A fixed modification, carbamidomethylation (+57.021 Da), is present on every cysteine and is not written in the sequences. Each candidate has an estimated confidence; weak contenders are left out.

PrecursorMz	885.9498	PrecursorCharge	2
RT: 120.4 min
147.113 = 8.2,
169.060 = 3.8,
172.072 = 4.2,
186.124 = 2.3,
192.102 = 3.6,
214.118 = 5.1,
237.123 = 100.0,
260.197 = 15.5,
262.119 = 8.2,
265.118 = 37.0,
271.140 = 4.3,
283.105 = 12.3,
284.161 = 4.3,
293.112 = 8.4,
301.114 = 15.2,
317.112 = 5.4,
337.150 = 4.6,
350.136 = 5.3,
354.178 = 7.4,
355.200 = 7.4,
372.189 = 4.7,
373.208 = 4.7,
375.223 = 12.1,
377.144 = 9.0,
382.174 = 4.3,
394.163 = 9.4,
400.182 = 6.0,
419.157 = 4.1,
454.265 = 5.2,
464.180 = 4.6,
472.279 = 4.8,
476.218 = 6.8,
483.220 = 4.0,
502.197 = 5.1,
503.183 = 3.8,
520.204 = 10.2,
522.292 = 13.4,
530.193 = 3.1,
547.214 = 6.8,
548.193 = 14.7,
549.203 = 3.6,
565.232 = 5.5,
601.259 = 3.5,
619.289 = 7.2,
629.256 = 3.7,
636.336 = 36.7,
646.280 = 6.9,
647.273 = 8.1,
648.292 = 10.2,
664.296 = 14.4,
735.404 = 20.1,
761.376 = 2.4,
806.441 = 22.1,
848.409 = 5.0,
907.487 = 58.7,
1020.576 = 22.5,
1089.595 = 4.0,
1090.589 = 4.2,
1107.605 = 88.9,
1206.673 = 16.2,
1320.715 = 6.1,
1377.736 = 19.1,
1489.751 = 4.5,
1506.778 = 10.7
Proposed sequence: TYEGNVSITAVNFDLK
ID confidence: 99%
Competing matches: none
Modifications: none; Molecular formula: C79H123N19O27; Calculated mass: 1769.8836 Da; Mass error: +0.8 ppm; Backbone bonds with an ion: 14 of 15; Neutral mass: 1769.885 Da; Order not shown by the fragments: T1-Y2
Peak assignments:
  147.113 y1
  260.197 y2
  375.223 y3
  522.292 y4
  636.336 y5
  735.404 y6
  806.441 y7
  907.487 y8
  1020.576 y9
  1107.605 y10
  1206.673 y11
  1320.715 y12
  1377.736 y13
  1506.778 y14
  265.118 b2
  394.163 b3
  664.296 b6
  1089.595 y10-H2O
  1489.751 y14-NH3
  547.214 b5-H2O
  548.193 b5-NH3
  646.280 b6-H2O
  647.273 b6-NH3
  237.123 a2
  172.072 internal GN
  186.124 internal NV-CO
  214.118 internal NV
  262.119 internal NF
  271.140 internal GNV
  283.105 internal EGN-H2O
  293.112 internal YE
  301.114 internal EGN
  350.136 internal YEG
  373.208 internal SITA
  377.144 internal NFD
  400.182 internal EGNV
  464.180 internal YEGN
  1090.589 y10-H2O 13C

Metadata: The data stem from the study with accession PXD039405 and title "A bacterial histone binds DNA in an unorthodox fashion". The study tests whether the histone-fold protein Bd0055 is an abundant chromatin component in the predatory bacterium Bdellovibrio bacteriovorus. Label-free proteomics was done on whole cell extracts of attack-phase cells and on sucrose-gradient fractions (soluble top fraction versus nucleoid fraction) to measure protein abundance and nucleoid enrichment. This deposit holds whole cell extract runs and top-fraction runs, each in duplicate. Whole cell extracts or sucrose-gradient fractions digested with LysC/trypsin (iST PreOmics kit); nano-LC C18 with DMSO/formic acid gradients; data-dependent positive mode on Q Exactive (HCD) or LTQ Orbitrap Velos (CID); MaxQuant label-free quantification. Peptides were produced with trypsin as the protease. The data were collected using HCD fragmentation.